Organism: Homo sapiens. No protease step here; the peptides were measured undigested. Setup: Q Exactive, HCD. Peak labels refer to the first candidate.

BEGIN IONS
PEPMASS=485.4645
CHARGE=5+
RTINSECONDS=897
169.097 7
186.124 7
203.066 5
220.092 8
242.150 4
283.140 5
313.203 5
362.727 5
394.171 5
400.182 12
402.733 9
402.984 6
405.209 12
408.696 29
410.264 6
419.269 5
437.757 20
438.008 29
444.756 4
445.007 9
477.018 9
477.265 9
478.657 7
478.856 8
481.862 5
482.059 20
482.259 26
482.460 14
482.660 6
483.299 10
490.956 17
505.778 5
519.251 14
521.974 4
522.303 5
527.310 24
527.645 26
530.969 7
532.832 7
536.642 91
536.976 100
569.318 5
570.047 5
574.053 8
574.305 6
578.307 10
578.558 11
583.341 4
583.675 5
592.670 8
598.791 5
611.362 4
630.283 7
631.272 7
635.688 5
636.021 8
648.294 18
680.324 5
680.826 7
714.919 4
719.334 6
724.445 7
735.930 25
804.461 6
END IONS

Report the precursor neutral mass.
2422.286 Da, which is the difference m/z − 1.00728 multiplied by 5.

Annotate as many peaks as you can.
{"220.092": "y2", "405.209": "y4", "519.251": "y5", "648.294": "y6", "719.334": "y7", "408.696": "y8^2", "598.791": "y11^2", "680.324": "y12^2", "242.150": "b2", "724.445": "b6", "362.727": "b6^2", "419.269": "b7^2", "483.299": "b8^2", "532.832": "b9^2", "735.930": "b12^2", "490.956": "b12^3", "804.461": "b13^2", "536.642": "b13^3", "592.670": "b15^3", "635.688": "b16^3", "203.066": "y2-NH3", "630.283": "y6-H2O", "631.272": "y6-NH3", "400.182": "y8-NH3^2", "410.264": "b7-H2O^2", "481.862": "parent-H2O^5", "482.059": "parent-NH3^5", "169.097": "internal PA", "186.124": "internal GK", "482.259": "parent-NH3^5+i", "482.460": "parent-NH3^5+2i", "482.660": "parent-NH3^5+3i", "536.976": "b13^3+i", "636.021": "b16^3+i", "680.826": "y12^2+i"}

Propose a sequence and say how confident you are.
{"IQRTPKIQVYSRHPAENGKSN": "firm, 99%"}

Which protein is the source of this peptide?
Beta-2-microglobulin (B2M, P61769), residues 21 to 41.

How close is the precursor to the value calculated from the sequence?
Computed m/z 485.4639, giving +1.3 ppm error.